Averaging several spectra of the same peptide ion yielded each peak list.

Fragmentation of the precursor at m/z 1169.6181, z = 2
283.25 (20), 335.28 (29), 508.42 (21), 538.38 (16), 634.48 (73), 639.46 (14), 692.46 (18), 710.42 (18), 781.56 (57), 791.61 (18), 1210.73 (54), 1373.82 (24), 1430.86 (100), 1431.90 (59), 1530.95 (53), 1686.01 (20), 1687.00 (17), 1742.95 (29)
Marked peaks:
- 335.28: y3
- 508.42: b6-NH3
- 634.48: y6
- 692.46: b9-H2O
- 710.42: b9
- 781.56: y7
- 791.61: b10-H2O
- 1210.73: y11
- 1373.82: y12
- 1430.86: y13
- 1431.90: y13 iso1
- 1686.01: y16
- 1742.95: y17
Suggested sequence: AVLSGPAGGVVGYSQTLFGLETSK [0.90]
Calculated monoisotopic mass: 2337.2216 Da | Order not shown by the fragments: A1-A7, S14-L17, G19-E21, T22-K24

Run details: The sample is from Zea mays. The data were collected using HCD fragmentation. Expect fragment mass errors of up to 0.5 m/z.